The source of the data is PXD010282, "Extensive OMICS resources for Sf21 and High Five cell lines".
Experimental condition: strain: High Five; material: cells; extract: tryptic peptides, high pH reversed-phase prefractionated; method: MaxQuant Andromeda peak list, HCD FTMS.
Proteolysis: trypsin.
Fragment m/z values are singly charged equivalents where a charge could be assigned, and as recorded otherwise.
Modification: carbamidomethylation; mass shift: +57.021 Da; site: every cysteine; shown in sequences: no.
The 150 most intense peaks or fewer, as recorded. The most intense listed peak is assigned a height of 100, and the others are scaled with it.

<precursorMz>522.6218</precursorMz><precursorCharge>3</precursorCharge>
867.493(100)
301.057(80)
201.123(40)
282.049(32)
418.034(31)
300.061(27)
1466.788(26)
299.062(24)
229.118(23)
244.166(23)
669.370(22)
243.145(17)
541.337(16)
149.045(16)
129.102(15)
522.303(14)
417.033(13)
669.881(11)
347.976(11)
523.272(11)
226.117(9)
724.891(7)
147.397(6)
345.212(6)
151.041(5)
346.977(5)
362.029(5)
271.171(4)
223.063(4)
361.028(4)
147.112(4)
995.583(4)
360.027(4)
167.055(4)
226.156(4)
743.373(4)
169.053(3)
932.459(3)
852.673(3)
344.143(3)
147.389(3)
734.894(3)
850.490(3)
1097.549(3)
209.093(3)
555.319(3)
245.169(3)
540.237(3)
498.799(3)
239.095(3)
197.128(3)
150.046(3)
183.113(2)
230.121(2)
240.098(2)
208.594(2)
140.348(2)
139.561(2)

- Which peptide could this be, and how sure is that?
  VEDINKPASAPVTPK - 0.99

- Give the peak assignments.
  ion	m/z
y_1-H2O	129.102
y_1	147.112
internal PV	197.128
a_2	201.123
y_2-H2O	226.156
b_2	229.118
b_2 13C	230.121
internal NK	243.145
y_2	244.166
y_2 13C	245.169
y_5^2	271.171
b_3	344.143
y_3	345.212
y_5	541.337
y_11^2	555.319
y_13^2	669.370
y_14-H2O^2	724.891
y_9	867.493
y_10	995.583
y_14	1466.788

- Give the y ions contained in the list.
  y1, y2, y3, y5, y9, y10, y11, y13 and y14.

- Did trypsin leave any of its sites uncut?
  Missed cleavages: none.

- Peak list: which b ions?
  b2 and b3.

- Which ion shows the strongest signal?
  What appears at m/z 867.493 is y_9, namely the last 9 residues (PASAPVTPK), charge 1+.